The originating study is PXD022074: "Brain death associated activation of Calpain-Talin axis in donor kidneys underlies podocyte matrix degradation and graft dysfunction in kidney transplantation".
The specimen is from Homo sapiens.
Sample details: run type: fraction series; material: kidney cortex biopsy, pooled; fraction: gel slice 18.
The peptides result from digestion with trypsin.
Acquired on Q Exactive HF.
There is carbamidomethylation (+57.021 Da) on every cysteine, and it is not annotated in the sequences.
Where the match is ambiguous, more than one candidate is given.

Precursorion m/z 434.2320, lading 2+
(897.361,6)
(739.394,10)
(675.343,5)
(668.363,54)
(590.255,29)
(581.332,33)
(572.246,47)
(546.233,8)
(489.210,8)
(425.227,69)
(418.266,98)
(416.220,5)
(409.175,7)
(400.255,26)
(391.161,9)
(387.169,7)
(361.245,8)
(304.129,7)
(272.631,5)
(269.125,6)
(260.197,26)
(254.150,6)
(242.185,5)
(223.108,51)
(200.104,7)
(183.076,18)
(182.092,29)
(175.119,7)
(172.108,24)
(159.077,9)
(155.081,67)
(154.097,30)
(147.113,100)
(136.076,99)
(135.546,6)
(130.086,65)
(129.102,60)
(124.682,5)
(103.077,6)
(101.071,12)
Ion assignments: [(101.07, "a1"), (129.10, "y1-H2O"), (130.09, "y1-NH3"), (136.08, "imm. Y"), (147.11, "y1"), (159.08, "internal-AS"), (172.11, "a2"), (182.09, "b2-H2O"), (183.08, "b2-NH3"), (200.10, "b2"), (242.19, "y2-H2O"), (260.20, "y2"), (269.13, "b3-H2O"), (361.25, "y3"), (400.26, "y4-H2O"), (409.18, "internal-SYGT"), (418.27, "y4"), (425.23, "parent-H2O++"), (489.21, "b5-H2O"), (581.33, "y5"), (590.26, "b6-H2O"), (668.36, "y6"), (739.39, "y7")]
Likeliest peptide: QASYGTIK
Probability: 99%
Theoretical neutral mass: 866.4498 Da; Precursor error: -0.4 ppm; Explained intensity: 74%; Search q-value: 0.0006; Neutral mass: 866.449 Da; Order not shown by the fragments: none